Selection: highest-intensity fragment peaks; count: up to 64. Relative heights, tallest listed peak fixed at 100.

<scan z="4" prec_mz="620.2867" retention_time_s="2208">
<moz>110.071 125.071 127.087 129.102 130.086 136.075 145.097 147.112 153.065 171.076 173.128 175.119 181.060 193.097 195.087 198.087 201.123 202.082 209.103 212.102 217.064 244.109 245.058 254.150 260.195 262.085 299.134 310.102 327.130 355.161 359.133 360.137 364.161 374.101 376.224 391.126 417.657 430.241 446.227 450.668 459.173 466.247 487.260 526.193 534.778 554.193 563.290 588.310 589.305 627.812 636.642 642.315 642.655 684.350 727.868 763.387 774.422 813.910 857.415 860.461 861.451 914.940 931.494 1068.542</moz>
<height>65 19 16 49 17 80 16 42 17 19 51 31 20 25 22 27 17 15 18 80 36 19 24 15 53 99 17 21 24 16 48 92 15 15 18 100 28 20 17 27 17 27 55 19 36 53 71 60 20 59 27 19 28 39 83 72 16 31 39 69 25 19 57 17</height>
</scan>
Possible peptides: {"M(ox)NEYPNSTASIEGHASK(cam)TGPSAR": "75%"}
Peak annotations:
175.119	y1
430.241	y4
487.260	y5
588.310	y6
860.461	y8
931.494	y9
466.247	y9++
1068.542	y10
534.778	y10++
563.290	y11++
627.812	y12++
684.350	y13++
727.868	y14++
763.387	y15++
813.910	y16++
857.415	y17++
642.315	y19+++
262.085	b2
391.126	b3
554.193	b4
198.087	b2-CH4SO
245.058	b2-NH3
327.130	b3-CH4SO
374.101	b3-NH3
526.193	a4
173.128	int SI-CO
195.087	int GH
201.123	int SI
202.082	int NS
209.103	int HA
212.102	int PN
299.134	int PNS
110.071	immonium H
136.075	immonium Y
642.655	y19+++ iso1

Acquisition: Proteins were digested with trypsin. Fragmentation by HCD; spectra measured on Q Exactive.